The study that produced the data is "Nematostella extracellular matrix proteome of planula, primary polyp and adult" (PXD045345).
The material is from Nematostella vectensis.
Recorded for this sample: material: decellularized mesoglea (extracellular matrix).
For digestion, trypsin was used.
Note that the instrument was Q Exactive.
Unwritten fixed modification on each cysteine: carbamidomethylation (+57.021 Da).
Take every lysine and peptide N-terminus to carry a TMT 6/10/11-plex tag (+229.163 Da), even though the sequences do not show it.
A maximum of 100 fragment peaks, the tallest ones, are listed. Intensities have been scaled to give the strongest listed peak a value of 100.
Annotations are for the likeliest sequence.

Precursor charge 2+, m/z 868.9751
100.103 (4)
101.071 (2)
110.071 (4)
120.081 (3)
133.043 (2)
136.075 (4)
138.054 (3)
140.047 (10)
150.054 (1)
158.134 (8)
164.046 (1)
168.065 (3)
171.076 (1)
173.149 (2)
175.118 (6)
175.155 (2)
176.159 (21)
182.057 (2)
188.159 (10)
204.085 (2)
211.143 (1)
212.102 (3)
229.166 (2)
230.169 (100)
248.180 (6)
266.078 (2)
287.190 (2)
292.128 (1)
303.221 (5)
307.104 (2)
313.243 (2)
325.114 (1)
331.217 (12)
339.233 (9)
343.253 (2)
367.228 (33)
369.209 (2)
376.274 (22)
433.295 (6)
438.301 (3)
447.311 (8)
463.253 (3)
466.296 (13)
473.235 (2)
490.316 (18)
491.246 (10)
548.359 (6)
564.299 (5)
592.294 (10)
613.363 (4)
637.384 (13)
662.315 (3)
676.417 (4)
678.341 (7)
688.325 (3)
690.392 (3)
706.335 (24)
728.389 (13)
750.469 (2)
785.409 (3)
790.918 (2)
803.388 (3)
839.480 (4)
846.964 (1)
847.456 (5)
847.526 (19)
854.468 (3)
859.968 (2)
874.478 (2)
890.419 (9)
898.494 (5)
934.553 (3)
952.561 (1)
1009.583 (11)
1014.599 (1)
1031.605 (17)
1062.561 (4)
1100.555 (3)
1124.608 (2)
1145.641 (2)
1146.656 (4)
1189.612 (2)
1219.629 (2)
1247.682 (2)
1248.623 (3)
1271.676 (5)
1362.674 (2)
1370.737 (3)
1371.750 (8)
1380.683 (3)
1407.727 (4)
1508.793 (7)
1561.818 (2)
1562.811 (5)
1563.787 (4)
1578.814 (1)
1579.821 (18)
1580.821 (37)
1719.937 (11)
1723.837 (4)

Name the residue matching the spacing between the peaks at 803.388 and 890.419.
Peak-to-peak difference 87.031; matches serine (S), residue mass 87.032.

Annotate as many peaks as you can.
376.274 [y1], 433.295 [y2], 490.316 [y3], 637.384 [y4], 750.469 [y5], 847.526 [y6], 934.553 [y7], 1031.605 [y8], 1145.641 [y9], 331.217 [b1], 491.246 [b2], 592.294 [b3], 706.335 [b4], 803.388 [b5], 890.419 [b6], 1100.555 [b8], 473.235 [b2-H2O], 688.325 [b4-H2O], 303.221 [a1], 463.253 [a2], 564.299 [a3], 678.341 [a4], 859.968 [precursor-H2O^2], 120.081 [F immonium], 133.043 [C(cam) immonium], 230.169 [whole tag]

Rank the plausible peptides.
TCTNPSPLFGGK
Conf.: confident, 99%
Lower-ranked matches: none found

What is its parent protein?
Uncharacterized protein (NEMVEDRAFT_v1g96311, A7RWY2), residues 90 to 101.

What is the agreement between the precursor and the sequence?
We calculate m/z 868.9739, so the error is +1.4 ppm.

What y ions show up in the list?
y1, y2, y3, y4, y5, y6, y7, y8 and y9.

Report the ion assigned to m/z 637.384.
The ion at m/z 637.384 is y4, corresponding to the last 4 residues (FGGK), charge 1+.